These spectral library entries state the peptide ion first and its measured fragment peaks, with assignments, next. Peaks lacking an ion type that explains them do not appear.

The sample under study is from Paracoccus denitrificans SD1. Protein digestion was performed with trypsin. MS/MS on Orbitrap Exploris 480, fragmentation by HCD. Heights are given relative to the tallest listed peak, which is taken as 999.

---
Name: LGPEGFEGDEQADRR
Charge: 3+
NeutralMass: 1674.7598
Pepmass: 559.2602
mzs: [120.080,127.087,143.117,155.081,166.114,171.113,175.119,199.108,227.102,284.124,313.210,323.174,331.219,387.696,473.719,502.559,521.565,529.231,538.242,611.776,631.278,640.286,695.803,704.807,753.334,772.834,773.325,781.844]
intensities: [38,128,40,112,102,75,128,160,138,87,12,48,176,165,128,627,59,35,110,145,12,999,182,587,230,24,25,515]
label: ["F immonium","int. GP-28","a2","int. GP","y2^2+","b2","y1","int. PE-28","int. PE","int. GPE","y2-18","y5^2+","y2","y6^2+","y8^2+","y13^3+","y14^3+","y9-18^2+","y9^2+","y10^2+","y11-18^2+","y11^2+","y12-18^2+","y12^2+","y13^2+","y14-18^2+","y14-17^2+","y14^2+"]
Estimated probability: 0.99

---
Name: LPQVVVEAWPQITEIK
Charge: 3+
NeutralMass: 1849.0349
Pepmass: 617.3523
mzs: [129.102,130.086,147.113,159.092,200.139,226.118,228.134,260.197,325.187,339.203,399.223,406.233,414.744,424.254,438.269,490.286,523.326,537.339,569.294,603.369,636.408,682.373,714.402,731.426,765.452,828.484,836.488]
intensities: [111,33,94,999,37,262,39,111,116,129,33,40,526,159,40,102,45,157,150,150,125,50,49,126,138,733,147]
label: ["y1-18","y1-17","y1","W immonium","int. QV-28","int. PQ","int. QV","y2","int. PQV","b3","int. VVEA","y7-17^2+","y7^2+","int. PQVV","b4","y4","int. PQVVV","b5","int. PQITE","y5","b6","int. PQITEI","y6-17","y6","b7","y7","b8"]
Estimated probability: 0.99

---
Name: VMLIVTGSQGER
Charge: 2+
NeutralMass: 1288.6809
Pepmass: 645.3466
mzs: [101.071,104.053,173.128,175.119,185.165,199.180,201.123,203.121,213.160,217.137,227.175,231.116,245.132,304.162,326.243,344.200,358.216,361.182,429.289,457.285,489.240,576.273,633.294,716.329,717.317,734.342,833.410,946.494,1059.579,1190.621]
intensities: [25,27,18,119,51,191,26,484,32,27,120,880,77,17,54,582,76,37,77,132,18,72,359,15,24,689,999,448,325,38]
label: ["Q immonium","M immonium","int. VT-28","y1","int. IV-28","int. LI-28","int. VT","a2","int. IV","int. ML-28","int. LI","b2","int. ML","y2","int. LIV","b3","int. MLI","y3","a4","b4","y4","y5","y6","y7-18","y7-17","y7","y8","y9","y10","y11"]
Estimated probability: 0.99

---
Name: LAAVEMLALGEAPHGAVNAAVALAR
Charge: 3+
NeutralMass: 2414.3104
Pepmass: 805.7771
mzs: [171.113,175.119,185.128,229.118,235.117,242.150,256.165,300.154,327.240,355.234,371.192,430.277,484.274,575.329,615.321,623.853,659.372,723.891,728.406,752.404,785.462,799.432,808.947,844.465,884.533,901.007,901.508,966.530,1012.590,1022.044,1022.542,1031.051,1080.592,1116.100,1149.649,1246.700,1317.729,1503.806]
intensities: [161,366,932,94,92,105,946,183,238,191,185,113,166,305,305,707,336,110,116,901,212,101,721,999,151,475,642,558,459,94,226,604,133,167,143,966,170,171]
label: ["int. AV","y1","b2","int. VE","int. PH","int. AAV","b3","int. AVE","a4","b4","int. AAVE","y4","b5","y12^2+","b6","y13^2+","y14^2+","y15^2+","b7","y16^2+","y8","b8","y17^2+","y18^2+","y9","y19^2+","y19^2+ 13C","y20^2+","y11","y21-18^2+","y21-17^2+","y21^2+","y22^2+","y23^2+","y12","y13","y14","y16"]
Estimated probability: 0.99